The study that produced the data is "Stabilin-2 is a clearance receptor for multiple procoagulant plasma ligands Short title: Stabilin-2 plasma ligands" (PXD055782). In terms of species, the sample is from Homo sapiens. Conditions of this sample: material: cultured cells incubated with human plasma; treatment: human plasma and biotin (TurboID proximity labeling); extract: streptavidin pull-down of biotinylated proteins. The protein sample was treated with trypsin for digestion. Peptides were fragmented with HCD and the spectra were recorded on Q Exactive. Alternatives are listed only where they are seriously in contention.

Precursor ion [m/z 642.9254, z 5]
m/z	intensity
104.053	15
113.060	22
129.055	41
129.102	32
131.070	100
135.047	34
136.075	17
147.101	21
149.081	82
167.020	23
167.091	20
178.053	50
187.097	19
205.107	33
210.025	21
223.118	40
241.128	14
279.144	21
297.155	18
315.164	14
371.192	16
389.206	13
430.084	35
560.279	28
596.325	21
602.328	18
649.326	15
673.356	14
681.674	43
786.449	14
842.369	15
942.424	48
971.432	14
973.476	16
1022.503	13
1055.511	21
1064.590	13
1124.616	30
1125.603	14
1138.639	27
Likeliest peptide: VANREENEILPPDHLN(+0.98)GVKLEMDGHLNR - 0.45
Precursor neutral mass: 3209.591 Da
Fragment ions: 104.053 immonium M, 596.325 y(5), 649.326 y(17)^3, 681.674 y(18)^3, 942.424 b(8), 971.432 y(8), 973.476 y(17)^2, 1055.511 b(9)